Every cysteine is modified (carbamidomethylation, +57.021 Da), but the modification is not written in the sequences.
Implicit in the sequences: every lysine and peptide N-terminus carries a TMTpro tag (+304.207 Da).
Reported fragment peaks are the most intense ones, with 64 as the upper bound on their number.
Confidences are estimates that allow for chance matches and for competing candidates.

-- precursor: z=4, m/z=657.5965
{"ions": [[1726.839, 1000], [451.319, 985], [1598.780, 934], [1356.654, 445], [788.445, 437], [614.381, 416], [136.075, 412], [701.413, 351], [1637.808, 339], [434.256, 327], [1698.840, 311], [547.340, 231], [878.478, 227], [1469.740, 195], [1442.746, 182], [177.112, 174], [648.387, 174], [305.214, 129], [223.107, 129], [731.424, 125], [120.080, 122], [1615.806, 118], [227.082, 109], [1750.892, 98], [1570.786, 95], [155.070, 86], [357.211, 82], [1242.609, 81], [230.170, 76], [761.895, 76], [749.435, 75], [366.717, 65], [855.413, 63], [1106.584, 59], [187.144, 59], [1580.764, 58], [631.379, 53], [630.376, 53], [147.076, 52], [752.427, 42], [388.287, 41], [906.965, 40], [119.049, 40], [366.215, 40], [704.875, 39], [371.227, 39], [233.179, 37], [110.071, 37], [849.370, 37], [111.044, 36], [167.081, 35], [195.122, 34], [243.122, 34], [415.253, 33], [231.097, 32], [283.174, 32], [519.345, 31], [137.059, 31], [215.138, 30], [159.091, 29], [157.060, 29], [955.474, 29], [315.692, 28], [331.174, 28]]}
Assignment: ELTTEIDNNIEQISSYK + a sodium ion in place of a proton (+21.982 Da) (site open)
Match confidence: 90%
Peak annotations:
- 451.319: y1
- 614.381: y2
- 701.413: y3
- 788.445: y4
- 434.256: b1
- 547.340: b2
- 648.387: b3
- 749.435: b4
- 878.478: b5
- 1242.609: b8
- 1356.654: b9
- 1469.740: b10
- 1598.780: b11
- 1726.839: b12
- 630.376: b3-H2O
- 731.424: b4-H2O
- 1580.764: b11-H2O
- 519.345: a2
- 1570.786: a11
- 1698.840: a12
- 187.144: int(LT-CO)
- 215.138: int(LT)
- 231.097: int(TE)
- 136.075: imm Y
- 305.214: intact tag

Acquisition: Derived from Rattus norvegicus. The sample: material: primary neurons. The protease used was trypsin. Mass spectrometer used: Orbitrap Exploris 480. Fragments with a clear isotope pattern were recalculated as singly charged ions.